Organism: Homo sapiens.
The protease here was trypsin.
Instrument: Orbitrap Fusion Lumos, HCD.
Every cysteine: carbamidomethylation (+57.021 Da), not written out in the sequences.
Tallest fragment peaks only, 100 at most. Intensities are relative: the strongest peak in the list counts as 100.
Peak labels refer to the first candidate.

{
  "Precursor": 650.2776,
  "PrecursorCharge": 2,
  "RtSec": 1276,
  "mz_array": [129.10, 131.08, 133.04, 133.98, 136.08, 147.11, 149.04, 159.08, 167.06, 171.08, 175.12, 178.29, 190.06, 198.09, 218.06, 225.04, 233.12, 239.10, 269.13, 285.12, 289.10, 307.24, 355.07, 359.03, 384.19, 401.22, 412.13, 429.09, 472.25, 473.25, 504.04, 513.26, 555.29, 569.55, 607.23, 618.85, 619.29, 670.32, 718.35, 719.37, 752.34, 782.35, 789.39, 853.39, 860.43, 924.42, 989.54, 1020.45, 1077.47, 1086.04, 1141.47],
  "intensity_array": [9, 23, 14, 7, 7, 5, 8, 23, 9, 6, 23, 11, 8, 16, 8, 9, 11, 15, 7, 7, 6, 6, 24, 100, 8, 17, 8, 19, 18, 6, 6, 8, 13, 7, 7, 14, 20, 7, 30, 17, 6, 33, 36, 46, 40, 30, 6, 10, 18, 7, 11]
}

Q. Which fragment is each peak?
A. 175.12 = y1+, 401.22 = y3+, 472.25 = y4+, 619.29 = y5+, 782.35 = y6+, 853.39 = y7+, 924.42 = y8+, 1141.47 = y10+, 159.08 = b2+, 384.19 = y3-NH3+, 555.29 = y5-CH4SO+, 718.35 = y6-CH4SO+, 789.39 = y7-CH4SO+, 860.43 = y8-CH4SO+, 198.09 = b3-H2O+, 131.08 = a2+, 289.10 = internal-AGC, 133.04 = immonium C(cam), 136.08 = immonium Y

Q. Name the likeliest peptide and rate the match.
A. SAGCAAYM(+15.99)APER [secure]

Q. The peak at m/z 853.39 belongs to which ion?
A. The ion observed at m/z 853.39 is y7+. It represents the last 7 residues (AYMAPER), charge 1+.

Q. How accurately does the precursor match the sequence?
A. The calculated value is m/z 650.2765, and the resulting error is +1.8 ppm.

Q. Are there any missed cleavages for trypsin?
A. None present.

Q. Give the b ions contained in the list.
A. b2.